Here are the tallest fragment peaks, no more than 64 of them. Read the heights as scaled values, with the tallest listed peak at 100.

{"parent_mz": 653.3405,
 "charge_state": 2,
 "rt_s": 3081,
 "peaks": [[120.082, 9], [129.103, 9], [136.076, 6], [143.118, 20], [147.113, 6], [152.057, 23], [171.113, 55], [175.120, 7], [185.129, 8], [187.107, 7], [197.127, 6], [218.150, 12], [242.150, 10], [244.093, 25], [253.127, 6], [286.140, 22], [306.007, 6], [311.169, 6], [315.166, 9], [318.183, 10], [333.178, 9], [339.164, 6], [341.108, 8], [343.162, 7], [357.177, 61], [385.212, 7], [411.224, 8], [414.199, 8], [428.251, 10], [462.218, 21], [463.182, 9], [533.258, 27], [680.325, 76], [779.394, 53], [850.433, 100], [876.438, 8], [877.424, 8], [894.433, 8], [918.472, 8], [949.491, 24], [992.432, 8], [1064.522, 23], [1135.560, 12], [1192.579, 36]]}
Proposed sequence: LGADVAVFAEDAK
Assignment confidence: 0.99
Mods: none
Molecular formula: C58H92N14O20
Calculated monoisotopic mass: 1304.6612 Da
Explained intensity: 81%
Bonds covered: 12 of 12
From protein: P-type Cu(+) transporter (BruAb1_0215, Q57FG0)
Measured neutral mass: 1304.666 Da
Stretches of unproven order: none
Matched peaks: 120.082 (imm(F)), 129.103 (y1-H2O), 143.118 (a2), 147.113 (y1), 171.113 (b2), 218.150 (y2), 242.150 (b3), 244.093 (internal GAD), 286.140 (internal ADV), 315.166 (y3-H2O), 318.183 (internal AVF), 333.178 (y3), 339.164 (b4-H2O), 343.162 (internal GADV), 357.177 (b4), 462.218 (y4), 463.182 (internal FAED), 533.258 (y5), 680.325 (y6), 779.394 (y7), 850.433 (y8), 949.491 (y9), 1064.522 (y10), 1135.560 (y11), 1192.579 (y12)

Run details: The biological source of the sample is Brucella abortus. Brucella abortus was exposed for 3 h to seven single stresses (serum, nutrient starvation, acid/heat/salt/osmotic, peroxide/nitric oxide, oxygen deficiency, iron limitation, polymyxin B) and a combined multi-stress, then compared with a control grown in tryptic soy broth. Label-free proteomics quantified the proteome changes, with two biological and two technical replicates per condition. Cells were washed, sonicated in lysis buffer, then proteins were reduced, alkylated and trypsin-digested in solution. Nano-LC C18, 195 min gradient, Q Exactive HF, data-dependent top-15 HCD, label-free quantification with Proteome Discoverer/SEQUEST. Conditions of this sample: strain: 104-M; material: cells. Cleavage enzyme: trypsin.